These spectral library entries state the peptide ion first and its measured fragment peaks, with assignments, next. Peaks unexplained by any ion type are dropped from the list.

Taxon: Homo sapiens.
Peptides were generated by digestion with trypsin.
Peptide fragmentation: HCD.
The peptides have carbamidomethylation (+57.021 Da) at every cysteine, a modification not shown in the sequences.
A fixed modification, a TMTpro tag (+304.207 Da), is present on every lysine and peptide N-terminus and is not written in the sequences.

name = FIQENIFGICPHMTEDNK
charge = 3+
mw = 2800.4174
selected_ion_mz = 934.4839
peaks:
[110.071 42] imm H
[120.081 33] imm F
[207.124 26] internal-PH-CO
[226.082 4] internal-EN-H2O
[235.119 43] internal-PH
[242.150 5] internal-IQ
[244.093 8] internal-EN
[258.109 6] internal-QE
[269.107 10] internal-HM
[305.216 21] intact tag
[318.181 6] internal-IFG
[366.160 7] internal-PHM
[372.152 6] internal-QEN
[395.150 10] internal-CPH
[424.291 15] a1
[451.322 25] y1
[452.286 48] b1
[485.234 6] internal-IQEN
[526.190 4] internal-CPHM
[537.375 7] a2
[565.367 83] b2
[589.794 19] y7²⁺
[638.320 17] y8²⁺
[665.435 3] a3
[680.392 25] y3
[693.428 45] b3
[711.274 7] internal-PHMTED
[718.334 6] y9²⁺
[791.423 4] y4-H2O
[794.473 6] a4
[809.434 22] y4
[822.470 39] b4
[876.921 4] y12²⁺
[880.958 10] b12²⁺
[892.474 5] y5-H2O
[893.458 3] y5-NH3
[908.519 9] a5
[910.482 58] y5
[919.488 5] b5-NH3
[936.513 100] b5
[1021.602 12] a6
[1023.508 4] y6-H2O
[1024.499 3] y6-NH3
[1041.523 49] y6
[1049.598 49] b6
[1168.669 4] a7
[1178.579 18] y7
[1196.667 21] b7
[1236.658 5] b8-NH3
[1253.687 41] b8
[1275.640 34] y8
[1338.783 5] a9
[1366.772 17] b9
[1498.810 3] a10
[1526.805 10] b10
[1605.772 7] y11
[1752.839 4] y12
Probability: 99%

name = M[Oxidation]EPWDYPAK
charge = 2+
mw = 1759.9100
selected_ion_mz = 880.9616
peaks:
[136.076 5] imm Y
[159.091 2] imm W
[305.214 21] intact tag
[399.166 12] internal-PWD
[451.320 44] y1
[452.250 13] b1
[517.294 42] b2-CH4SO
[522.357 8] y2
[553.297 11] a2
[562.227 3] internal-PWDY
[581.292 20] b2
[590.821 2] y7²⁺
[614.347 3] b3-CH4SO
[619.409 100] y3
[678.347 3] b3
[782.472 64] y4
[800.422 9] b4-CH4SO
[836.429 3] a4
[848.962 32] p-CH4SO²⁺
[864.427 3] b4
[897.504 14] y5
[915.453 56] b5-CH4SO
[979.450 22] b5
[1078.515 23] b6-CH4SO
[1114.515 5] a6
[1142.509 9] b6
[1180.631 31] y7
[1246.601 3] b8-CH4SO
[1291.666 3] y8-H2O
[1309.665 4] y8
Probability: 99%

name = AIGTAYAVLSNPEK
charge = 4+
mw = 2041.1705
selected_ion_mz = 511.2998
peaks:
[136.075 100] imm Y
[141.065 7] internal-GT-H2O
[143.117 10] internal-IG-CO
[159.076 3] internal-GT
[171.112 8] internal-IG
[173.128 3] internal-LS-CO
[183.113 2] internal-LS-H2O
[185.165 8] internal-VL-CO
[199.107 13] internal-PE-CO
[201.123 5] internal-LS
[202.082 4] internal-SN
[207.112 10] internal-AY-CO
[212.103 3] internal-NP
[213.159 5] internal-VL
[227.102 8] internal-PE
[235.107 18] internal-AY
[281.680 2] y2-H2O²⁺
[305.215 14] intact tag
[306.145 4] internal-AYA
[330.207 9] y3-H2O²⁺
[334.175 6] internal-YAV
[339.211 41] y3²⁺
[348.256 4] a1
[376.252 35] b1
[451.320 66] y1
[489.335 24] b2
[546.357 26] b3
[562.352 15] y2-H2O
[580.361 25] y2
[619.411 4] a4
[629.393 25] b4-H2O
[647.404 24] b4
[659.404 4] y3-H2O
[677.414 55] y3
[690.446 3] a5
[700.429 13] b5-H2O
[718.441 57] b5
[791.457 4] y4
[863.492 3] b6-H2O
[878.487 6] y5
[881.507 9] b6
[934.532 7] b7-H2O
[952.539 13] b7
Probability: 99%